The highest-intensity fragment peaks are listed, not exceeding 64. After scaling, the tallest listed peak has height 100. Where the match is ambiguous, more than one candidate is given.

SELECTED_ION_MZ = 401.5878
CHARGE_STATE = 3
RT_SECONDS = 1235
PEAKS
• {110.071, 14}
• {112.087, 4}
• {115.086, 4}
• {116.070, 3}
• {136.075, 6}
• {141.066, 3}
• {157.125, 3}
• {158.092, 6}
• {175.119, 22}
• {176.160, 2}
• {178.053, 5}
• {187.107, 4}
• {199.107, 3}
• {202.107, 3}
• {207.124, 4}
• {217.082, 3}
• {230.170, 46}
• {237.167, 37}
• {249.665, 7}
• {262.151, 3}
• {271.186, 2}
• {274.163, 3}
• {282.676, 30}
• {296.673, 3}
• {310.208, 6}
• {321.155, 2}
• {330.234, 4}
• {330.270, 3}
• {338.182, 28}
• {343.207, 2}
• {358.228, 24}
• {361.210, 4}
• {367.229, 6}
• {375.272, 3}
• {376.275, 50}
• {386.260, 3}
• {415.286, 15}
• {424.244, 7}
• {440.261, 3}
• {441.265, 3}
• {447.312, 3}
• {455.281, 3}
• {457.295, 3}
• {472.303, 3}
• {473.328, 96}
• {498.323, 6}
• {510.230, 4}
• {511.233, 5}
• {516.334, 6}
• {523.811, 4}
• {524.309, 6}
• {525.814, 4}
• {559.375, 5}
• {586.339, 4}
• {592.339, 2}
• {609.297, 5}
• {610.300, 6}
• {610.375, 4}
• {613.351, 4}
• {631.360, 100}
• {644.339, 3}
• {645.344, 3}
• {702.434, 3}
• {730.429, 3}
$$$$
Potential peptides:
  K(+229.16)GTDVPK(+229.16): likely
Assigned peaks: 631.360 [b4+]; 473.328 [y2+]; 376.275 [y1+]; 230.170 [whole tag]; 237.167 [y2++]; 415.286 [b2+]; 249.665 [b3-H2O++]; 498.323 [b3-H2O+]; 516.334 [b3+]; 613.351 [b4-H2O+]; 702.434 [a5+]; 330.270 [a1+]; 730.429 [b5+]; 217.082 [TD internal]

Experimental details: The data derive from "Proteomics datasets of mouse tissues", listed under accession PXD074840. Taxon: Mus musculus. The sample: strain: C57BL/6N; sex: male and female mixed in TMT set. Proteins were subjected to digestion with trypsin. The fragmentation method was HCD, and the measurements were made on Orbitrap Exploris 240.